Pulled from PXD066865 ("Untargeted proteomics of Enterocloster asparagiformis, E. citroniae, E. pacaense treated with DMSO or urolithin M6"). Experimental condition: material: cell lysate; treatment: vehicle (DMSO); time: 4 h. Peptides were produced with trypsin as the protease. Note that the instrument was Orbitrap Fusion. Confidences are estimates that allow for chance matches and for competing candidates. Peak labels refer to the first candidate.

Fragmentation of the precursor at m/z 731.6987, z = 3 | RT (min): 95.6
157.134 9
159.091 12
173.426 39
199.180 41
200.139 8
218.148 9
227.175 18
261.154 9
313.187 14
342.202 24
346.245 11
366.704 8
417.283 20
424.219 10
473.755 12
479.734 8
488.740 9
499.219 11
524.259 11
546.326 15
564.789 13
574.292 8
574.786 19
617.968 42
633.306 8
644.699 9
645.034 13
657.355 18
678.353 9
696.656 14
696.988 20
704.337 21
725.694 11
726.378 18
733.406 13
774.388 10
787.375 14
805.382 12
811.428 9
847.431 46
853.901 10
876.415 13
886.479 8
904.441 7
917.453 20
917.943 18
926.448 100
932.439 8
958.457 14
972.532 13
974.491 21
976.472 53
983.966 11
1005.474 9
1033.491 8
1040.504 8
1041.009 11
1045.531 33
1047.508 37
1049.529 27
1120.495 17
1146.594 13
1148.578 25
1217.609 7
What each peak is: Imm-W = 159.091, a2 = 199.180, y2-H2O = 200.139, y2 = 218.148, b2 = 227.175, b3 = 342.202, y3 = 346.245, y6^2 = 366.704, y4 = 417.283, y7^2 = 424.219, y8-H2O^2 = 479.734, y8^2 = 488.740, y9^2 = 524.259, y5 = 546.326, b10-H2O^2 = 564.789, y10^2 = 574.786, y16^3 = 617.968, internal PRDTYA = 704.337, precursor-H2O^3 = 725.694, b7 = 811.428, y7 = 847.431, y16-H2O^2 = 917.453, y16-NH3^2 = 917.943, y16^2 = 926.448, y8-H2O = 958.457, b8 = 974.491, y8 = 976.472, y17^2 = 983.966, y18^2 = 1040.504, y18^2 iso1 = 1041.009, b9 = 1045.531, y9 = 1047.508, b10 = 1146.594, b11 = 1217.609
What it could be:
  ILDPRDTYATAEDWEAKAK | 0.99
Modifications: none | Chemical formula: C97H149N25O33 | Error: -0.3 ppm | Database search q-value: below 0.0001 | Taxon: [Clostridium] asparagiforme | Precursor neutral mass: 2192.074 Da | Order not shown by the fragments: P4-T7, A18-K19